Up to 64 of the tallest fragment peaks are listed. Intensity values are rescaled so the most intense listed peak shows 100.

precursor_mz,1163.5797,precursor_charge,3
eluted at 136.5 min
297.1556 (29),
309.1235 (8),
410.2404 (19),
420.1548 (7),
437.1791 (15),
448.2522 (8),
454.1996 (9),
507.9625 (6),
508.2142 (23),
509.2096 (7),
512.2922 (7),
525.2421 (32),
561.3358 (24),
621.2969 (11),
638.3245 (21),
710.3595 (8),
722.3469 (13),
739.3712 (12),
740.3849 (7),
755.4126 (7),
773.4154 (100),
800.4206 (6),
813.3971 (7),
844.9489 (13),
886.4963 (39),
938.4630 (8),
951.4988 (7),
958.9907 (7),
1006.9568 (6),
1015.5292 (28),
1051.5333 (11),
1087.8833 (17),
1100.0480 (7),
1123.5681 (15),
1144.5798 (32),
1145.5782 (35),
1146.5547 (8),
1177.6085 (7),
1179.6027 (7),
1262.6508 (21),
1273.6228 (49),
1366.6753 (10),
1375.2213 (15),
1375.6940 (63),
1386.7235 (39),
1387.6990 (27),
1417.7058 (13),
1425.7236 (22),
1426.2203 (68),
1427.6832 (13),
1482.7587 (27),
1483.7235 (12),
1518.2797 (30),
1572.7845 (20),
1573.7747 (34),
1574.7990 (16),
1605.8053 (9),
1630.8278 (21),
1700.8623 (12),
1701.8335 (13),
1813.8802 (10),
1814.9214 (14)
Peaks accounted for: 448.2522 (y_4) | 561.3358 (y_5 +L) | 773.4154 (y_7 +PD) | 886.4963 (y_8 +L) | 1015.5292 (y_9 +E) | 1144.5798 (y_10 +E) | 1273.6228 (y_11 +E) | 1386.7235 (y_12 +L) | 1572.7845 (y_13 +W) | 1701.8335 (y_14 +Q(deam)) | 1814.9214 (y_15 +L) | 1262.6508 (y_21^2) | 1375.6940 (y_23^2 +PE) | 1426.2203 (y_24^2 +T) | 1482.7587 (y_25^2 +I) | 1518.2797 (y_26^2 +A) | 1630.8278 (y_28^2 +PQ) | 454.1996 (b_4) | 525.2421 (b_5 +A) | 638.3245 (b_6 +I) | 739.3712 (b_7 +T) | 958.9907 (b_17^2) | 755.4126 (y_7-18) | 1366.6753 (y_23-18^2) | 1417.7058 (y_24-17^2) | 1573.7747 (y_27-17^2) | 309.1235 (b_3-17) | 437.1791 (b_4-17) | 508.2142 (b_5-17) | 621.2969 (b_6-17) | 722.3469 (b_7-17) | 1100.0480 (b_19-17^2) | 1605.8053 (b_28-17^2) | 297.1556 (int. PQA) | 410.2404 (int. PQAI) | 710.3595 (int. PFHQTV) | 1145.5782 (y_10+i)
Putative peptide: NNPQAITPEPFHQTVLQ(deam)WLEEELPDLSVSR - good, 85%
Modifications: deamidation on Q17; Molecular formula: C156H238N40O51; Calculated mass: 3487.7260 Da; Intensity explained: 77%; Cleavages seen: 17 of 29; Source protein: Methionine--tRNA ligase, mitochondrial (Mars2, G3HL10); Observed mass: 3487.717 Da

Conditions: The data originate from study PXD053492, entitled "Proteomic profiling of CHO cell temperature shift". Taxon: Cricetulus griseus. Recorded for this sample: strain: CHO-K1 (monoclonal antibody producing); material: cells; medium: SFM-II; treatment: temperature shift to 31 °C. The enzyme used for digestion was trypsin. The measurements used Orbitrap Eclipse as the mass spectrometer and HCD for fragmentation.